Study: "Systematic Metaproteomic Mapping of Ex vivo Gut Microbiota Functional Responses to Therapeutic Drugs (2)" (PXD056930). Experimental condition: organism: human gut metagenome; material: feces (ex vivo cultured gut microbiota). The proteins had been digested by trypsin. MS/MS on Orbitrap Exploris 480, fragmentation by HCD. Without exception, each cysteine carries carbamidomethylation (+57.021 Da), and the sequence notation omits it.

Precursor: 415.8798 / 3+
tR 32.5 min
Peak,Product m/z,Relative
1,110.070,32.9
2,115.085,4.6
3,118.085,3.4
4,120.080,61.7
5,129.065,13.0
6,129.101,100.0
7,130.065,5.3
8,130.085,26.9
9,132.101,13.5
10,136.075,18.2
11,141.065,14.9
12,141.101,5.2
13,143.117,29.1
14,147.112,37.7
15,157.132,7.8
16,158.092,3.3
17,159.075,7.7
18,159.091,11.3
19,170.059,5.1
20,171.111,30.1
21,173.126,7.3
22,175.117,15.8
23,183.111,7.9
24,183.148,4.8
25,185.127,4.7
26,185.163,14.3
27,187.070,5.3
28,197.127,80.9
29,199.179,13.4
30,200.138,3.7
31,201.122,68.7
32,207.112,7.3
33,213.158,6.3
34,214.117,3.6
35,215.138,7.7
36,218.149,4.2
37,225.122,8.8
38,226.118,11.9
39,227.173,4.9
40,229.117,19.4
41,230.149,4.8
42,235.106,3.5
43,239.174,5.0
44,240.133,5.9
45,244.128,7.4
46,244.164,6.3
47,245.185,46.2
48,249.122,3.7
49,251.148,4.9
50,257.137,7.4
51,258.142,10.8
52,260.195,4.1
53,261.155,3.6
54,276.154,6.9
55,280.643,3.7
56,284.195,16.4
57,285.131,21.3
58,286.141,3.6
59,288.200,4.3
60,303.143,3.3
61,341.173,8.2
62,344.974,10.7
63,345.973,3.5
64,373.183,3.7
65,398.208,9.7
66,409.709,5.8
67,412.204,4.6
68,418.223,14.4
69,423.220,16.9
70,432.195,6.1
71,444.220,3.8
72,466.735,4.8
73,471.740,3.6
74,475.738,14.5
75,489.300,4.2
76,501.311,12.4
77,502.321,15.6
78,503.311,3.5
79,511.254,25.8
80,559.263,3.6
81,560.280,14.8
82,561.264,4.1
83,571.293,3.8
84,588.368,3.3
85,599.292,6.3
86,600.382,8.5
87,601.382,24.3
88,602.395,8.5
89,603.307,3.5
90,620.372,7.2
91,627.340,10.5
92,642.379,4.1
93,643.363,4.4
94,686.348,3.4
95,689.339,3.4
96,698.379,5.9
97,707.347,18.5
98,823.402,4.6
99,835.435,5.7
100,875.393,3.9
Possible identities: {"[-17.0265]-QLADKFHFEK": "99%"}
Mods: cyclisation to pyroglutamate on the N-terminus
Formula: C59H84N14O16
Calculated mass: 1244.6190 Da
Share of listed intensity explained: 43%
Bond coverage: 8 of 9
Observed mass: 1244.618 Da
Residues the ladder does not order: Q1-L2
Ion assignments: y1 at 147.112 | y2 at 276.154 | y3 at 423.220 | y4 at 560.280 | y4^2 at 280.643 | y5 at 707.347 | y6 at 835.435 | y6^2 at 418.223 | y7^2 at 475.738 | y8^2 at 511.254 | y8^3 at 341.173 | b2 at 225.122 | b6 at 686.348 | b7 at 823.402 | b7^2 at 412.204 | y1-H2O at 129.101 | y1-NH3 at 130.085 | y2-H2O at 258.142 | y2-NH3^2 at 130.065 | y5-H2O at 689.339 | y6-NH3^2 at 409.709 | y7-H2O^2 at 466.735 | b2-H2O at 207.112 | a2 at 197.127 | H immonium at 110.070 | F immonium at 120.080